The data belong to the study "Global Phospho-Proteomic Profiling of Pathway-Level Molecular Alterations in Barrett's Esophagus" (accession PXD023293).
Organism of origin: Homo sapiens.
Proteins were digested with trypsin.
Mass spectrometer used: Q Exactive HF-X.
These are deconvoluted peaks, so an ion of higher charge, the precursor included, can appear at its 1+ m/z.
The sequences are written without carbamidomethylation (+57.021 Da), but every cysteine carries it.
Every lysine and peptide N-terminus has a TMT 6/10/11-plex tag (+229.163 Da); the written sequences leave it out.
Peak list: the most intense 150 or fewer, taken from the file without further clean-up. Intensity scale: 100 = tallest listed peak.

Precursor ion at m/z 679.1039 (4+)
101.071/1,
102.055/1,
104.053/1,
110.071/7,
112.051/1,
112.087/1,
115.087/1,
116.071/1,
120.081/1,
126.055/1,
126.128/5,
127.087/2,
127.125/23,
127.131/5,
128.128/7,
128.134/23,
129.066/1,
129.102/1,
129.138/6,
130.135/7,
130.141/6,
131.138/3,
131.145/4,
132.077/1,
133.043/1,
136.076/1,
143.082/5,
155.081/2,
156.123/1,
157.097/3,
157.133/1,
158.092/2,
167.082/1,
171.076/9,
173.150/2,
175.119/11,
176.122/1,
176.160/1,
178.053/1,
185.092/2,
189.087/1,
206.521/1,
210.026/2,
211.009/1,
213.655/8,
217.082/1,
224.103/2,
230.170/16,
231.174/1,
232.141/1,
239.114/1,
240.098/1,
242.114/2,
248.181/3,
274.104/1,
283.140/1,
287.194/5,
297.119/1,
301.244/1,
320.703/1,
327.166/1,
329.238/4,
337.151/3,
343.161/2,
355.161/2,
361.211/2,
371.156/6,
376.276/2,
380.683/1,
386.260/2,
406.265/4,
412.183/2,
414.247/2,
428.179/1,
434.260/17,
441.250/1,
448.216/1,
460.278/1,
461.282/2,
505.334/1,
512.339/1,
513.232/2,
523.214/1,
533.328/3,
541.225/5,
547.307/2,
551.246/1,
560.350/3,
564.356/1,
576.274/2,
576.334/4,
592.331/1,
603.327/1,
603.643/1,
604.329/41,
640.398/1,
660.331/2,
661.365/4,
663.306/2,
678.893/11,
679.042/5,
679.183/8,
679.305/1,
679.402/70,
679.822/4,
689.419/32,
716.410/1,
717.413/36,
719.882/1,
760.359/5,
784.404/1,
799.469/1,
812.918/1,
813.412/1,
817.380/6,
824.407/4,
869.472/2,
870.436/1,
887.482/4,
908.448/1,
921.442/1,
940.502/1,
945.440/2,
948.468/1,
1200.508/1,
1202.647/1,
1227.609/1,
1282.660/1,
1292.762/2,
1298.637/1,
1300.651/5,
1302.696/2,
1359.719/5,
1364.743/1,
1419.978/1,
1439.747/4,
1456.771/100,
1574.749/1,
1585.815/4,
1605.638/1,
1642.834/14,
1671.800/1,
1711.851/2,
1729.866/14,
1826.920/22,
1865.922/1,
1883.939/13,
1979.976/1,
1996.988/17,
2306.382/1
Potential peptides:
  GFP[+15.9949]GLP[+15.9949]GPSGEPGKQGPSGASGER (prob. 90%)
PTMs: oxidation on P3 and oxidation on P6; Chemical formula: C111[13C]8H187N31[15N]2O39; Order not fixed by the main ion series: G19-A20, S21-E23
Assigned peaks:
| m/z | ion |
|---|---|
| 101.071 | imm. Q |
| 102.055 | imm. E |
| 112.087 | imm. R-NH3 |
| 120.081 | imm. F |
| 126.128 | reporter ion |
| 127.087 | int. GP-CO |
| 127.125 | reporter ion |
| 127.131 | reporter ion |
| 128.128 | reporter ion |
| 128.134 | reporter ion |
| 129.066 | int. GA |
| 129.138 | reporter ion |
| 130.135 | reporter ion |
| 130.141 | reporter ion |
| 131.138 | reporter ion |
| 131.145 | reporter ion |
| 143.082 | int. P[+15.9949]G-CO |
| 155.081 | int. GP |
| 157.097 | int. PS-CO |
| 158.092 | y1-NH3 |
| 167.082 | int. PS-H2O |
| 171.076 | int. P[+15.9949]G |
| 175.119 | y1 |
| 176.122 | y1 isotope |
| 185.092 | int. PS |
| 224.103 | int. GPS-H2O |
| 230.170 | tag ion |
| 231.174 | tag ion isotope |
| 242.114 | int. GPS |
| 274.104 | int. SGE |
| 283.140 | int. QGP |
| 287.194 | b1 |
| 355.161 | int. P[+15.9949]GPS |
| 371.156 | int. PSGE |
| 380.683 | y8++ |
| 406.265 | a2 |
| 412.183 | int. P[+15.9949]GPSG |
| 434.260 | b2 |
| 448.216 | y4 |
| 512.339 | int. PGK |
| 541.225 | int. P[+15.9949]GPSGE |
| 547.307 | b3 |
| 576.274 | y6 |
| 576.334 | a4 |
| 604.329 | b4 |
| 640.398 | int. PGKQ |
| 663.306 | y7 |
| 689.419 | a5 |
| 717.413 | b5 |
| 719.882 | y13-H2O++ |
| 760.359 | y8 |
| 784.404 | y14-H2O++ |
| 812.918 | y15-H2O++ |
| 817.380 | y9 |
| 869.472 | b7-H2O |
| 887.482 | b7 |
| 940.502 | b15-NH3++ |
| 945.440 | y10 |
| 1302.696 | y11 |
| 1359.719 | y12 |
| 1439.747 | y13-NH3 |
| 1456.771 | y13 |
| 1585.815 | y14 |
| 1642.834 | y15 |
| 1711.851 | y16-H2O |
| 1729.866 | y16 |
| 1826.920 | y17 |
| 1865.922 | y18-H2O |
| 1883.939 | y18 |
| 1979.976 | y19-NH3 |
| 1996.988 | y19 |